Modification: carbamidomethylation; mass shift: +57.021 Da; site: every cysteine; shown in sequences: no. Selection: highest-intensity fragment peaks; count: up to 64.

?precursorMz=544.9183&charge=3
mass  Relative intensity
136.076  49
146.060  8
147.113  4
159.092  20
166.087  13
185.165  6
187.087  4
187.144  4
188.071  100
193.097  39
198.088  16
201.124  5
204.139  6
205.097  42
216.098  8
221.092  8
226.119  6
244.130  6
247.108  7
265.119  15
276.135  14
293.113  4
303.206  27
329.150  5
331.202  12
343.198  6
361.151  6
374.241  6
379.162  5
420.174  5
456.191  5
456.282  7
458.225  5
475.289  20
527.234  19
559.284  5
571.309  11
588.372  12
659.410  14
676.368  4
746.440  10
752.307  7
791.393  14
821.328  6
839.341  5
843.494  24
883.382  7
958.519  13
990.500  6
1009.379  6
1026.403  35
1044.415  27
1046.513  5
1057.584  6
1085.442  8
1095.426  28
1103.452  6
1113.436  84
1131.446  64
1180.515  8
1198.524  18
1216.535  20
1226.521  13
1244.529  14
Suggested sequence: EYNGGRDHDSIIAW
ID confidence: very likely, 90%
Mods: none
Molecular formula: C71H101N21O24
Calculated monoisotopic mass: 1631.7328 Da
Error: +0.1 ppm
Share of listed intensity explained: 42%
Bond coverage: 6 of 13
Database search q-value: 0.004
Measured neutral mass: 1631.733 Da
Residues whose order the peaks leave open: E1-Y2, N3-D9
Assignments: 136.076: immonium Y; 159.092: immonium W; 187.087: y1-H2O; 205.097: y1; 265.119: a2; 276.135: y2; 293.113: b2; 379.162: a3; 456.191: b8-H2O^2+; 1026.403: b9-H2O; 1044.415: b9; 1103.452: a10; 1113.436: b10-H2O; 1131.446: b10; 1216.535: a11; 1226.521: b11-H2O; 1244.529: b11

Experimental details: Organism of origin: Caenorhabditis elegans. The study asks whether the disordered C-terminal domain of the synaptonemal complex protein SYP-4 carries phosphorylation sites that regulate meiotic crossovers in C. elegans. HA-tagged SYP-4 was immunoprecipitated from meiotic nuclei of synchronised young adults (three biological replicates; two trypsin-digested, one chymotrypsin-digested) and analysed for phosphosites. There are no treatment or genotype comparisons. Digestion protease: chymotrypsin.